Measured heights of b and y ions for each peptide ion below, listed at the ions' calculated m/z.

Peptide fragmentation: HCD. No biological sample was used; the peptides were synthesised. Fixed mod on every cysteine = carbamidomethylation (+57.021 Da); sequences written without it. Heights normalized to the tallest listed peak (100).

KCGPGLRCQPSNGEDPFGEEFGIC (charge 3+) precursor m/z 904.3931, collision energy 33
179.05,"100" y_1
289.13,"3" b_2
292.13,"14" y_2
346.15,"1" b_3
349.15,"5" y_3
465.23,"1" b_8++
496.22,"5" y_4
529.26,"3" b_9++
613.31,"1" b_6
621.30,"2" b_11++
678.32,"3" b_12++
706.83,"1" b_13++
771.35,"5" b_14++
828.86,"29" b_15++
877.39,"4" b_16++
950.93,"10" b_17++
979.44,"6" b_18++
1043.96,"6" b_19++
1057.50,"3" b_9
1108.48,"9" b_20++
1182.01,"2" b_21++
1210.52,"7" b_22++
1212.02,"1" y_22++

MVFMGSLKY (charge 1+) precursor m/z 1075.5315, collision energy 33
182.08,"2" y_1
231.12,"91" b_2
310.18,"59" y_2
378.18,"100" b_3
423.26,"13" y_3
509.23,"6" b_4
510.29,"12" y_4
566.25,"11" b_5
567.31,"25" y_5
653.28,"14" b_6
698.35,"17" y_6
766.36,"3" b_7
845.42,"22" y_7
894.46,"2" b_8
944.49,"3" y_8

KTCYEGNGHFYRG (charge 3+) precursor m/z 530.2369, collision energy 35
230.15,"9" b_2
232.14,"9" y_2
271.64,"1" y_4++
340.17,"43" y_5++
341.65,"1" b_5++
368.68,"20" y_6++
390.18,"3" b_3
395.20,"39" y_3
425.70,"7" y_7++
454.21,"24" y_8++
455.69,"2" b_8++
518.73,"17" y_9++
524.22,"41" b_9++
542.27,"100" y_4
553.24,"5" b_4
597.75,"2" b_10++
600.27,"29" y_10++
679.33,"17" y_5
680.28,"44" y_11++
682.29,"4" b_5
730.80,"40" y_12++
736.35,"17" y_6
739.31,"5" b_6
850.40,"6" y_7
853.35,"2" b_7
907.42,"22" y_8
910.37,"7" b_8
1036.46,"17" y_9
1047.43,"1" b_9
1199.52,"11" y_10

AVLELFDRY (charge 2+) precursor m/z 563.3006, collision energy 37
171.11,"53" b_2
182.08,"12" y_1
284.20,"15" b_3
300.64,"1" y_4++
338.18,"37" y_2
413.24,"6" b_4
453.21,"16" y_3
600.28,"55" y_4
713.36,"100" y_5
842.40,"84" y_6
944.52,"2" b_8
955.49,"83" y_7
1054.56,"2" y_8